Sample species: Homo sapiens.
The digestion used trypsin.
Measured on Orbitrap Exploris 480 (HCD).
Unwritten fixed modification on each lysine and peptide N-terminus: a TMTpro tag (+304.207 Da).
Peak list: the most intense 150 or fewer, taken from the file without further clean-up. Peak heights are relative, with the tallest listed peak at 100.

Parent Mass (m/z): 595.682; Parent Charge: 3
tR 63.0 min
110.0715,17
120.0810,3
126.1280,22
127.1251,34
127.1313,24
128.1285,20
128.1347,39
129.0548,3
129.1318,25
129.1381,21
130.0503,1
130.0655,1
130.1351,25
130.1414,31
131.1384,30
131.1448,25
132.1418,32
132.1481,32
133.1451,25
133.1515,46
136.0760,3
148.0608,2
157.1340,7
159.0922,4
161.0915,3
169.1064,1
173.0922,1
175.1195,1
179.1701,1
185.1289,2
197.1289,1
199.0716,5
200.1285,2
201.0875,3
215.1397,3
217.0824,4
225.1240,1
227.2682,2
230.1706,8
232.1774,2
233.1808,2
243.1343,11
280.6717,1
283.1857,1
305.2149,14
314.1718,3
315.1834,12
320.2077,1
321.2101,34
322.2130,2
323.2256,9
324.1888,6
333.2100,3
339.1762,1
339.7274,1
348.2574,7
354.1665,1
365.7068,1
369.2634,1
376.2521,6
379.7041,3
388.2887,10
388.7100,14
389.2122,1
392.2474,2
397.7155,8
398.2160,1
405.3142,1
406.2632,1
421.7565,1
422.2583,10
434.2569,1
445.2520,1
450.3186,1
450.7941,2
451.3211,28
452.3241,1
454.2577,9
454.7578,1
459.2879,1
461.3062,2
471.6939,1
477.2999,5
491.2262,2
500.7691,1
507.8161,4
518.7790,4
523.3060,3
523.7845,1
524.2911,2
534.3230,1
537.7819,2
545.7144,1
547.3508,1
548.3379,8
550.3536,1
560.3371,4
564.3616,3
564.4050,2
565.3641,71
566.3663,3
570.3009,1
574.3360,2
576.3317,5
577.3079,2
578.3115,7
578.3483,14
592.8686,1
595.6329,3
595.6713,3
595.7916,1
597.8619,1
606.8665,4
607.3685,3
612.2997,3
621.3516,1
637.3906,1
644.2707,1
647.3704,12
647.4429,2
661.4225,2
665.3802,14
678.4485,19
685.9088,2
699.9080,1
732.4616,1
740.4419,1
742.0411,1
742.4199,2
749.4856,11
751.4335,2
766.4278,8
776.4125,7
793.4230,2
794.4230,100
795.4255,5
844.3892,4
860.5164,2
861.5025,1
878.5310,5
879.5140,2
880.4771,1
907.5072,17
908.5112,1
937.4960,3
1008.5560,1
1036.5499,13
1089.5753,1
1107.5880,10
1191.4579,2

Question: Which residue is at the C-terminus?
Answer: K, lysine.

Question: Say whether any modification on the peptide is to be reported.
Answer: No modifications to list.

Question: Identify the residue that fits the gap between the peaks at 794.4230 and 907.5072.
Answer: Between the peaks lies a gap of 113.0842, matching leucine or isoleucine (L/I), for which the residue mass is 113.0841.

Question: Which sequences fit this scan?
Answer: ATTSELEAINK, 99%

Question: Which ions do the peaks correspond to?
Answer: reporter ion at 126.13, reporter ion at 127.13, reporter ion at 127.13, reporter ion at 128.13, reporter ion at 128.13, reporter ion at 129.13, reporter ion at 129.14, reporter ion at 130.14, reporter ion at 130.14, reporter ion at 131.14, reporter ion at 131.14, reporter ion at 132.14, reporter ion at 132.15, reporter ion at 133.15, reporter ion at 133.15, internal AI-28 at 157.13, internal EA-28 at 173.09, internal AI at 185.13, internal SE-18 at 199.07, internal EA at 201.09, internal EL-28 at 215.14, internal SE at 217.08, internal EL-18 at 225.12, internal EL at 243.13, y2^2 at 283.19, intact tag at 305.21, internal LEA at 314.17, y3^2 at 339.73, a1 at 348.26, b1 at 376.25, y1 at 451.32, y1 iso1 at 452.32, b2-18 at 459.29, b2 at 477.30, y2-18 at 547.35, y2-17 at 548.34, a3 at 550.35, b3-18 at 560.34, y2 at 565.36, y2 iso1 at 566.37, b3 at 578.35, b4-18 at 647.37, y3-17 at 661.42, b4 at 665.38, y3 at 678.45, y4-17 at 732.46, y4 at 749.49, a5 at 766.43, b5-18 at 776.41, b5 at 794.42, b5 iso1 at 795.43, y5-18 at 860.52, y5-17 at 861.50, y5 at 878.53, a6 at 879.51, b6 at 907.51, b6 iso1 at 908.51, a7 at 1008.56, b7 at 1036.55, b8-18 at 1089.58, b8 at 1107.59

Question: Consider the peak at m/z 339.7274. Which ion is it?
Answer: Assignment for m/z 339.7274: y3^2, i.e. the last 3 residues (INK), charge 2+.

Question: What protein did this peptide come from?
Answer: Structural maintenance of chromosomes protein 3 (SMC3, Q9UQE7), residues 861 to 871.

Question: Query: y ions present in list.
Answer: y1, y2, y3, y4 and y5.